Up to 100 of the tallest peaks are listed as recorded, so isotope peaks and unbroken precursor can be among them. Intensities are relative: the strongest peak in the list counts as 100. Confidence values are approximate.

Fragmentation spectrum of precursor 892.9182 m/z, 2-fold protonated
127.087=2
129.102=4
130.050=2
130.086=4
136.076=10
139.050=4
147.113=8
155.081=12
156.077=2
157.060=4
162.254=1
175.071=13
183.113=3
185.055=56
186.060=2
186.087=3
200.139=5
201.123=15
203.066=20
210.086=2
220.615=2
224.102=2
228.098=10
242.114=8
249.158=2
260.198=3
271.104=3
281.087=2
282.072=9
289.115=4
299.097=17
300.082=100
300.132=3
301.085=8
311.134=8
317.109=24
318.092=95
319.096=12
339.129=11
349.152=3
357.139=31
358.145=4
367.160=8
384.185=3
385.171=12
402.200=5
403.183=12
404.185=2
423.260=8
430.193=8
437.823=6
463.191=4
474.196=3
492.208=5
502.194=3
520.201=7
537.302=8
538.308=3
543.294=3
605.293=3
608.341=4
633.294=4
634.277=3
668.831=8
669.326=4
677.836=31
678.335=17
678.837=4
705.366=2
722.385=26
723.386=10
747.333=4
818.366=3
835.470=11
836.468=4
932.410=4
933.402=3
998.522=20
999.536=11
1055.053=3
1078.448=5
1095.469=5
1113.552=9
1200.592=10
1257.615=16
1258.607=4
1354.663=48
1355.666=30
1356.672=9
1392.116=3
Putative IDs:
1. DSN[Deamidated]IPGSDYINANYIK | 0.95
2. DSNIPGSDYINANYIK picked at isotope +1 | 0.05
The 1 Da shift has two readings: isotope or deamidation.
Modified residues: deamidation on N3
Elemental formula: C78H117N19O29
Calculated monoisotopic mass: 1783.8265 Da
Precursor mass error: -2.6 ppm
Matched intensity: 73%
Source protein: Tyrosine-protein phosphatase non-receptor type 6 (PTPN6, P29350)
Residues: 293-308
Neutral mass: 1783.822 Da
Assigned peaks (first sequence): [(127.09, "int. PG-CO"), (129.10, "y1-H2O"), (130.09, "y1-NH3"), (136.08, "imm. Y"), (147.11, "y1"), (155.08, "int. PG"), (175.07, "a2"), (185.06, "b2-H2O"), (186.06, "b2-H2O M+1"), (186.09, "int. NA"), (203.07, "b2"), (224.10, "int. PGS-H2O"), (242.11, "int. PGS"), (260.20, "y2"), (300.08, "b3-H2O"), (300.13, "int. NAN"), (301.09, "b3-H2O M+1"), (318.09, "b3"), (319.10, "b3 M+1"), (349.15, "int. ANY"), (357.14, "int. PGSD"), (358.15, "int. PGSD M+1"), (423.26, "y3"), (463.19, "int. NANY"), (520.20, "int. PGSDY"), (537.30, "y4"), (538.31, "y4 M+1"), (608.34, "y5"), (668.83, "y12-H2O²⁺"), (677.84, "y12²⁺"), (678.34, "y12²⁺ M+1"), (678.84, "y12²⁺ M+2"), (705.37, "y6-NH3"), (722.39, "y6"), (723.39, "y6 M+1"), (835.47, "y7"), (836.47, "y7 M+1"), (998.52, "y8"), (1113.55, "y9"), (1200.59, "y10"), (1257.62, "y11"), (1354.66, "y12"), (1355.67, "y12 M+1"), (1356.67, "y12 M+2")]

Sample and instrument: Taxon: Homo sapiens. The peptides come from proteins digested with trypsin. These are HCD spectra.